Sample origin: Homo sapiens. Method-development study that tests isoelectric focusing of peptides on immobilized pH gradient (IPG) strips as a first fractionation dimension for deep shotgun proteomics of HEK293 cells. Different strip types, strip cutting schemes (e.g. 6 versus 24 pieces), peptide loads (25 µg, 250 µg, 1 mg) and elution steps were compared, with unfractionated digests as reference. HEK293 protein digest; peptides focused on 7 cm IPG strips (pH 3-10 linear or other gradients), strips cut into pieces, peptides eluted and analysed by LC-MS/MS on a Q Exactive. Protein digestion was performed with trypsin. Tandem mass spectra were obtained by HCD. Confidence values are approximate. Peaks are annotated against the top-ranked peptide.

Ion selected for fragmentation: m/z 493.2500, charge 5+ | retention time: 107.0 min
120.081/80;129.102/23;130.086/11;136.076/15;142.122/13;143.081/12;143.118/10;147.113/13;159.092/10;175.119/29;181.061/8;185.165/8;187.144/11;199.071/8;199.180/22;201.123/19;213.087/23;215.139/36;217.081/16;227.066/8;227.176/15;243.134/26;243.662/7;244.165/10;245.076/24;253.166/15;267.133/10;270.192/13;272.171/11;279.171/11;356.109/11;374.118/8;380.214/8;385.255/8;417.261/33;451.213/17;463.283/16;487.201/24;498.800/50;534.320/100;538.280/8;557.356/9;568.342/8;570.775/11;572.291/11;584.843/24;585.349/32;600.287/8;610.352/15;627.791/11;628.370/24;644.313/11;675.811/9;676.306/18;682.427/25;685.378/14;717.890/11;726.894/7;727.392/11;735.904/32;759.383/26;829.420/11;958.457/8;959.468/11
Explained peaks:
175.119  y1
682.427  y6
463.283  y8^2
498.800  y9^2
534.320  y10^2
584.843  y11^2
685.378  y13^2
735.904  y14^2
243.134  b2
487.201  b4
600.287  b5
270.192  y2-H2O
568.342  y5-NH3
726.894  y14-H2O^2
727.392  y14-NH3^2
215.139  a2
572.291  a5
356.109  internal EED-H2O
374.118  internal EED
585.349  y11^2 isotope
Candidate: LEEDISSSMTNSTAASRPPVTLR (99%)
PTMs: none; Formula: C101H172N30O39S; Precursor error: +0.7 ppm; Protein's organism: Homo sapiens; Precursor neutral mass: 2461.214 Da